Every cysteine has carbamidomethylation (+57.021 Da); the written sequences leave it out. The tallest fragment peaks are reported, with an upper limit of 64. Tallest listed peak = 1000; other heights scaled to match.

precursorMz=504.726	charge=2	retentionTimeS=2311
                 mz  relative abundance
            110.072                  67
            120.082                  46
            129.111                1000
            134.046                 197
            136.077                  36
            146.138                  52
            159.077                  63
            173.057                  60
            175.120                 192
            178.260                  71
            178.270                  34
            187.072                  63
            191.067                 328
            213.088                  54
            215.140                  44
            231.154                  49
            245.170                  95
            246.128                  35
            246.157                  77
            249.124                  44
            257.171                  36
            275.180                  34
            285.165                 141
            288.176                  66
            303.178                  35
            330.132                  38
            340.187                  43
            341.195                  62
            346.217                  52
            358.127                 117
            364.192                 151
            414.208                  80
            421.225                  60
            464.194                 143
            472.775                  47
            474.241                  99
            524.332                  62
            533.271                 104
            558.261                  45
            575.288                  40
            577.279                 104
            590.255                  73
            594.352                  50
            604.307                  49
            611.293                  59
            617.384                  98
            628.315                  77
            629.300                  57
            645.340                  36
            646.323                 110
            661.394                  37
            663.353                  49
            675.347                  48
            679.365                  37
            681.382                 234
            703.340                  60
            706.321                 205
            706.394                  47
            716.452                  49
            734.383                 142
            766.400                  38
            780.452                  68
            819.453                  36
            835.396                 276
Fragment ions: [(175.120, "y1"), (533.271, "y5"), (604.307, "y6"), (675.347, "y7"), (187.072, "b2"), (159.077, "a2")]
Potential peptides:
1) DAM(+15.99)AAAASER, probability 0.90
Mods: oxidation on M3
Molecular formula: C38H65N13O17S
Cleavages seen: 5 of 9

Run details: This one is from Rhizobium etli CFN 42. Sample conditions: strain: CFN42; material: bacteroids from root nodules; setting: symbiosis with Phaseolus vulgaris; time: 18 days post-inoculation. Enzyme: trypsin. MS/MS on LTQ, fragmentation by HCD.